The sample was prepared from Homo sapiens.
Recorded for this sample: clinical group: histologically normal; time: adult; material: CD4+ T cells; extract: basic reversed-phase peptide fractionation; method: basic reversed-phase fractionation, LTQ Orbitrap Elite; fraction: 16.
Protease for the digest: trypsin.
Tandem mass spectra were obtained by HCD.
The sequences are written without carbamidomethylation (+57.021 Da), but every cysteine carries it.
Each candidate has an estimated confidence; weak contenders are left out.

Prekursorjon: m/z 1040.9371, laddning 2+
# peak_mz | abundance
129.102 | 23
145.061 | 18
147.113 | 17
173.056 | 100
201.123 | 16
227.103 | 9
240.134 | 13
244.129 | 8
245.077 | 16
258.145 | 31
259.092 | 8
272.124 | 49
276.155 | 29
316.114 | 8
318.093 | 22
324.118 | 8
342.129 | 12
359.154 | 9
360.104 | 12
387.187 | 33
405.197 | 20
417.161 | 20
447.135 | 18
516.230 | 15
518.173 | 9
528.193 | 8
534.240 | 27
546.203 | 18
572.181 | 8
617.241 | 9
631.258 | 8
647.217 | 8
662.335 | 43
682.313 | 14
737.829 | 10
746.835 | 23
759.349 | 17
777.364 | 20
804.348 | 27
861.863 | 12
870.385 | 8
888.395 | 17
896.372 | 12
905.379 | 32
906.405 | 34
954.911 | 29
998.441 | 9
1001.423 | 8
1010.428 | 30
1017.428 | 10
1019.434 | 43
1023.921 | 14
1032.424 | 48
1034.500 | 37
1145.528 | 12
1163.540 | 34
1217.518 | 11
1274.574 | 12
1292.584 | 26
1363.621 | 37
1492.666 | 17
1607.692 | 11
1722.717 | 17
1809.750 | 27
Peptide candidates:
- [+43.0058]-EVSDDEAEEKEDKEEEK (confidence 99%)
PTMs: carbamylation on the N-terminus
Calculated mass: 2079.8604 Da
Mass error: -0.4 ppm
Intensity explained: 80%
Cleavages seen: 16 of 16
Protein: Heat shock protein HSP 90-alpha (HSP90AA1, P07900)
Position in protein: 229-245
Organism: Homo sapiens
Neutral mass: 2079.860 Da
Residues whose order the peaks leave open: none
Peak annotations:
129.102 y1-H2O
145.061 a1
147.113 y1
173.056 b1
244.129 a2
245.077 int DE
258.145 y2-H2O
259.092 int EE
272.124 b2
276.155 y2
316.114 int DEA
318.093 int SDD
359.154 b3
360.104 int DDE
387.187 y3-H2O
405.197 y3
417.161 int VSDD
447.135 int SDDE
516.230 y4-H2O
534.240 y4
662.335 y5
682.313 y11^2
737.829 y12-H2O^2
746.835 y12^2
759.349 y6-H2O
777.364 y6
804.348 y13^2
861.863 y14^2
888.395 y7-H2O
896.372 y15-H2O^2
905.379 y15^2
906.405 y7
954.911 y16^2
1032.424 precursor-NH3^2
1034.500 y8
1145.528 y9-H2O
1163.540 y9
1274.574 y10-H2O
1292.584 y10
1363.621 y11
1492.666 y12
1607.692 y13
1722.717 y14
1809.750 y15